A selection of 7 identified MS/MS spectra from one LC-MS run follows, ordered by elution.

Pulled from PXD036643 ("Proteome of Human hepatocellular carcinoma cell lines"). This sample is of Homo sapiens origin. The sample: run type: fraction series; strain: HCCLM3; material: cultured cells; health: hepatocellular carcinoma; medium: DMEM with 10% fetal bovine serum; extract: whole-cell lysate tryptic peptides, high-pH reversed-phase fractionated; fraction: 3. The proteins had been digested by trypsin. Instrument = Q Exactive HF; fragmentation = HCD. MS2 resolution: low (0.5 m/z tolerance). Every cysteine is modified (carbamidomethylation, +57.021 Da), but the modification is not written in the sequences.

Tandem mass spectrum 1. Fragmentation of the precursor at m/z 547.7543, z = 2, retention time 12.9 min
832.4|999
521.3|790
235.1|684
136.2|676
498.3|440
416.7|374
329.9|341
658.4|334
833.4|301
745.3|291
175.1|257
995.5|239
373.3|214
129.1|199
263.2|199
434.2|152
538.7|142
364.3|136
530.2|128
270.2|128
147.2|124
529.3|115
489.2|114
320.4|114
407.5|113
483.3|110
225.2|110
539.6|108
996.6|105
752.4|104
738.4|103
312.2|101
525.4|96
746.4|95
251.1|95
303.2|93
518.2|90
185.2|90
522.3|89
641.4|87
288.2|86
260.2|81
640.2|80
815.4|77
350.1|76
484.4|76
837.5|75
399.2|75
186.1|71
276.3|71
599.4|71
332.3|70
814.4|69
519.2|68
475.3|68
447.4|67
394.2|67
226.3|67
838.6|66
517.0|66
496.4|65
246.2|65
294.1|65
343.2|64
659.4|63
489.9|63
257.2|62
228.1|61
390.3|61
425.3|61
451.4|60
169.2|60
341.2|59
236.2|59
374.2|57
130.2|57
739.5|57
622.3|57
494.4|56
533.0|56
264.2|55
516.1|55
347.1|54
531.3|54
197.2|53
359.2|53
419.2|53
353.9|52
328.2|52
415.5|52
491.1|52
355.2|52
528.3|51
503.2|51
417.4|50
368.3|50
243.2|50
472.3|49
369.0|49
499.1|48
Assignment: VYSSHSMGAR, probability 99%
Identified fragments: y1 = 175.1, y2 = 246.2, y3 = 303.2, y4 = 434.2, y5 = 521.3, y6 = 658.4, y6^2+ = 329.9, y7 = 745.3, y7^2+ = 373.3, y8 = 832.4, y8^2+ = 416.7, y9 = 995.5, y9^2+ = 498.3, b2 = 263.2, b3 = 350.1, y2-18 = 228.1, y5-18 = 503.2, y8-18 = 814.4, y8-17 = 815.4, b4-18 = 419.2, a2 = 235.1, p-18^2+ = 538.7, Y immonium = 136.2, y5 13C = 522.3, y6 13C = 659.4, y7 13C = 746.4, y8 13C = 833.4, y9 13C = 996.6

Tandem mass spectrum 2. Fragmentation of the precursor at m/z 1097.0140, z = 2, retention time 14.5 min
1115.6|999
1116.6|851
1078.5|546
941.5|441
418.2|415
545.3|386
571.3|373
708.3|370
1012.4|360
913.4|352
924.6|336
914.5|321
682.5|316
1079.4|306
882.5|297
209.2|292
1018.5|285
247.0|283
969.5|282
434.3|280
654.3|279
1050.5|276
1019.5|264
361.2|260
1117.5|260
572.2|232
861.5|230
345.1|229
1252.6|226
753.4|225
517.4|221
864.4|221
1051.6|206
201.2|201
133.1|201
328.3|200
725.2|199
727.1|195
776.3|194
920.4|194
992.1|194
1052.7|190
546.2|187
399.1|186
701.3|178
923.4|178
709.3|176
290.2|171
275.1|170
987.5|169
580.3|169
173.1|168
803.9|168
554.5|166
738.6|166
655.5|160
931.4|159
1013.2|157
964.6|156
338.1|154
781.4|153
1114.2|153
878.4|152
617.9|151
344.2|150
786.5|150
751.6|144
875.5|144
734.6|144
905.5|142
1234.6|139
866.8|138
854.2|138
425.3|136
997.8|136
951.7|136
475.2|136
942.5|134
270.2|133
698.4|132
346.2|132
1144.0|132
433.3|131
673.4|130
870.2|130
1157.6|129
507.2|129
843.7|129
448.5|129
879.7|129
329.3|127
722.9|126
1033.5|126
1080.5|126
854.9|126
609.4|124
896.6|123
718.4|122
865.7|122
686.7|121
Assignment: SLCEQVSHHPPAAAHHAESK, probability 99%
Identified fragments: y4 = 434.3, y5 = 571.3, y6 = 708.3, y10 = 1018.5, y11 = 1115.6, y12 = 1252.6, b2 = 201.2, b3 = 361.2, b8 = 941.5, b9 = 1078.5, b8-18 = 923.4, b10-18 = 1157.6, a2 = 173.1, a9 = 1050.5, y6 13C = 709.3, b8 13C = 942.5, b9 13C = 1079.4, y11 13C = 1116.6

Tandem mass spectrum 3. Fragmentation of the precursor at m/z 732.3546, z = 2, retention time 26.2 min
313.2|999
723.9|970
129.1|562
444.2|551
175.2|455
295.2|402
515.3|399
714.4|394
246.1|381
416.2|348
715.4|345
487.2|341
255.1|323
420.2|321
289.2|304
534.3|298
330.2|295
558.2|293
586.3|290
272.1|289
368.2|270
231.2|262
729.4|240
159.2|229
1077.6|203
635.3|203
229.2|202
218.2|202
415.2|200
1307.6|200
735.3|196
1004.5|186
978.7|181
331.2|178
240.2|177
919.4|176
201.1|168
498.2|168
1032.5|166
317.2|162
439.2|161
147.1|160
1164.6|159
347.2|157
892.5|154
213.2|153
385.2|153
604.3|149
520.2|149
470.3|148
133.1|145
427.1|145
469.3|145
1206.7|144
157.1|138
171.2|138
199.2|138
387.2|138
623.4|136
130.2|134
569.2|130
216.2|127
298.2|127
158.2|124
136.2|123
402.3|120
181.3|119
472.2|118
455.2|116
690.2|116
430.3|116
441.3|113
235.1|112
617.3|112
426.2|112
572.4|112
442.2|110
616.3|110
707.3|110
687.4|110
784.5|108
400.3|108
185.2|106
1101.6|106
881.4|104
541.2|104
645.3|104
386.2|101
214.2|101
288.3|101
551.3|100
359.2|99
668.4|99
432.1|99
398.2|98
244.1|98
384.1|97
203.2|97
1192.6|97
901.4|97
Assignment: RTEGQYPSICPR, probability 99%
Identified fragments: y1 = 175.2, y2 = 272.1, y3 = 432.1, y6 = 729.4, y7 = 892.5, y9 = 1077.6, y10 = 1206.7, y11 = 1307.6, b3 = 387.2, b4 = 444.2, b5 = 572.4, b6 = 735.3, b8 = 919.4, b9 = 1032.5, b10 = 1192.6, y1-18 = 157.1, y2-17 = 255.1, y3-17 = 415.2, b2-18 = 240.2, b4-18 = 426.2, b8-18 = 901.4, a1 = 129.1, a3 = 359.2, a4 = 416.2, Y immonium = 136.2

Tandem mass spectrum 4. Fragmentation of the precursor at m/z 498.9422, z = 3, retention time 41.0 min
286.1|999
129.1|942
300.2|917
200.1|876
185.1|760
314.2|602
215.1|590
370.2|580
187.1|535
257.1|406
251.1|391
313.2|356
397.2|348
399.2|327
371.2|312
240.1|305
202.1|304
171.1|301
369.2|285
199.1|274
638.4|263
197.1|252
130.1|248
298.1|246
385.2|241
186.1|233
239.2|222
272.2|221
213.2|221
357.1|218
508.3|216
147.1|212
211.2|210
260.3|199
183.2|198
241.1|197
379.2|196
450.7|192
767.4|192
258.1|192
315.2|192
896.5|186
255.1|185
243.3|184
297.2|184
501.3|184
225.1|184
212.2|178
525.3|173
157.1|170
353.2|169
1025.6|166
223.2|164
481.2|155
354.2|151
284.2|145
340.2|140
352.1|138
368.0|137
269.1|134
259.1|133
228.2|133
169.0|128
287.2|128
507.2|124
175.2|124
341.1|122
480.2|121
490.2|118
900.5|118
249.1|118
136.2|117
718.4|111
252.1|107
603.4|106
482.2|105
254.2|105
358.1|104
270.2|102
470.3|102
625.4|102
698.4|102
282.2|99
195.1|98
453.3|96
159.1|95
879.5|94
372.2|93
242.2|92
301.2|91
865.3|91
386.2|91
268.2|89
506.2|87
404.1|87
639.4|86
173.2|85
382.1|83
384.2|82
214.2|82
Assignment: VKELEEELQHLK, probability 99%
Identified fragments: y1 = 147.1, y2 = 260.3, y3 = 397.2, y4 = 525.3, y5 = 638.4, y6 = 767.4, y6^2+ = 384.2, y7 = 896.5, y8 = 1025.6, y11^2+ = 698.4, b2 = 228.2, b3 = 357.1, b4 = 470.3, b5^2+ = 300.2, y1-18 = 129.1, b2-17 = 211.2, a2 = 200.1, y5 13C = 639.4

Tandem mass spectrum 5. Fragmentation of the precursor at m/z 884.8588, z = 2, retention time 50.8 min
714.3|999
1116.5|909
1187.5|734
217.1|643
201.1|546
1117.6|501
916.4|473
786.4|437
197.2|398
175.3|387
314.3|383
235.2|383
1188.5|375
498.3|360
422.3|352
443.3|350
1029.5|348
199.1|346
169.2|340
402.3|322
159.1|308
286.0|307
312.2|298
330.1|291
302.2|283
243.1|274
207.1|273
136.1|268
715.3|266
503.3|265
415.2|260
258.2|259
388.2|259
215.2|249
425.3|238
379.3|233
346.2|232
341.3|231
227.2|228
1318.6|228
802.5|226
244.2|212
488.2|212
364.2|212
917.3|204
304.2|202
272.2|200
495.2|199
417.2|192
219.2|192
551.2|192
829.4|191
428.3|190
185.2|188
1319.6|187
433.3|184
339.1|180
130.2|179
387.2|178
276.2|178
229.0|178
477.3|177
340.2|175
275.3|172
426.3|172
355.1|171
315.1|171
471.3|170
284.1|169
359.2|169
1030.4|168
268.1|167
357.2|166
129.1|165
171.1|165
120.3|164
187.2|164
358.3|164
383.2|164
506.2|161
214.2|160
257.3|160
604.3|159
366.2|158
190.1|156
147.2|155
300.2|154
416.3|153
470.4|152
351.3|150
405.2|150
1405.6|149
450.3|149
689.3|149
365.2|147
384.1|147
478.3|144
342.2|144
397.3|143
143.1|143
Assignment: FSESMASLSDYECSR, probability 99%
Identified fragments: y1 = 175.3, y3 = 422.3, y4 = 551.2, y5 = 714.3, y6 = 829.4, y7 = 916.4, y8 = 1029.5, y9 = 1116.5, y10 = 1187.5, y11 = 1318.6, y12 = 1405.6, b2 = 235.2, b3 = 364.2, y3-17 = 405.2, b2-18 = 217.1, b3-18 = 346.2, b4-18 = 433.3, a2 = 207.1, Y immonium = 136.1, y5 13C = 715.3, y7 13C = 917.3, y8 13C = 1030.4, y9 13C = 1117.6, y10 13C = 1188.5, y11 13C = 1319.6

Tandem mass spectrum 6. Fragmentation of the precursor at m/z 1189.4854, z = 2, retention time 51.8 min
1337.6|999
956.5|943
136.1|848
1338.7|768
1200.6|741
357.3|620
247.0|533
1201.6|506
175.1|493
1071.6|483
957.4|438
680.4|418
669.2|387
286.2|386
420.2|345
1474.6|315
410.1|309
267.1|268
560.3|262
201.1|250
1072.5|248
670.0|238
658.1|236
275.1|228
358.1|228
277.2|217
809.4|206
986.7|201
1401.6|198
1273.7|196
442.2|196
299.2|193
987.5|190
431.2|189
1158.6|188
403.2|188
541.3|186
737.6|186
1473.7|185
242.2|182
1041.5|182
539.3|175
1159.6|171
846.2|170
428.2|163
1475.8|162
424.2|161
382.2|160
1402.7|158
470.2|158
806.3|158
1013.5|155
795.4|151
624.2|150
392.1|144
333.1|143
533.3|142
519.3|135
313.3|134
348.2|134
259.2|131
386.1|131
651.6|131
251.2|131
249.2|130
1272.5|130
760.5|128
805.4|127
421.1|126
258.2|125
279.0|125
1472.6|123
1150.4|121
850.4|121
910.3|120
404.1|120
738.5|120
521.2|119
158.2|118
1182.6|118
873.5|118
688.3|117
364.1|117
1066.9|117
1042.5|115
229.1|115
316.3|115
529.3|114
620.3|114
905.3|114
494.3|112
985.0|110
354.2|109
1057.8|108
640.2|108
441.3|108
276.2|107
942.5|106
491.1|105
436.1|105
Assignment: MDYYDSEHHEDFEFISGTR, probability 99%
Identified fragments: y1 = 175.1, y2 = 276.2, y3 = 333.1, y4 = 420.2, y5 = 533.3, y6 = 680.4, y7 = 809.4, y8 = 956.5, y9 = 1071.6, y10 = 1200.6, y11 = 1337.6, y11^2+ = 669.2, y12 = 1474.6, y16^2+ = 985.0, b2 = 247.0, b3 = 410.1, b5 = 688.3, b8 = 1041.5, y2-18 = 258.2, y2-17 = 259.2, y4-17 = 403.2, b2-18 = 229.1, b3-18 = 392.1, a3 = 382.2, a9 = 1150.4, Y immonium = 136.1, y4 13C = 421.1, y8 13C = 957.4, b8 13C = 1042.5, y9 13C = 1072.5, y10 13C = 1201.6, y11 13C = 1338.7, y12 13C = 1475.8

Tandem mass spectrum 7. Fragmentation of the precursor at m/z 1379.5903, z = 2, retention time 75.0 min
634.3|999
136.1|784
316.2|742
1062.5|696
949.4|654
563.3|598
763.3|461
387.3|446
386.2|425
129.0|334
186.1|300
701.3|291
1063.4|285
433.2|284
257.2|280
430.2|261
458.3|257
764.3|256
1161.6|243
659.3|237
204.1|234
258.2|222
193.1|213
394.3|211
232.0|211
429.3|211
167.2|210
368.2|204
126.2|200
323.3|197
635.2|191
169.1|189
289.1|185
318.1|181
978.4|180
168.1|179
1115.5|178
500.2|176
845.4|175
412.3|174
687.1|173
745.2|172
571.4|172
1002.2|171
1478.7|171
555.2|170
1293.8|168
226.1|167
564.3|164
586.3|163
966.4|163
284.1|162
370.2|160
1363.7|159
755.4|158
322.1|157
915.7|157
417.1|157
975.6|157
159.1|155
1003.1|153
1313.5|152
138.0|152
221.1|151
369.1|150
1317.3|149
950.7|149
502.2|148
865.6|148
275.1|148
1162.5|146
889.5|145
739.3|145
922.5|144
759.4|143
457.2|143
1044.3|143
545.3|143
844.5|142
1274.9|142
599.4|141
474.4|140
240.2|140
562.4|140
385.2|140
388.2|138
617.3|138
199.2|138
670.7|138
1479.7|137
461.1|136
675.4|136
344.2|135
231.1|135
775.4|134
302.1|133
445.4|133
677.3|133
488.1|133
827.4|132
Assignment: EEGYTDPAM[Oxidation]AAQDAMVLWEACQQK, probability 90%
Identified fragments: y2 = 275.1, y4 = 563.3, y5 = 634.3, y6 = 763.3, y7 = 949.4, y8 = 1062.5, y9 = 1161.6, y11 = 1363.7, y12 = 1478.7, b3 = 316.2, y1-18 = 129.0, y2-18 = 257.2, y3-17 = 386.2, y5-17 = 617.3, b4-18 = 461.1, b6-18 = 677.3, a2 = 231.1, Y immonium = 136.1, W immonium = 159.1, y4 13C = 564.3, y5 13C = 635.2, y9 13C = 1162.5, y12 13C = 1479.7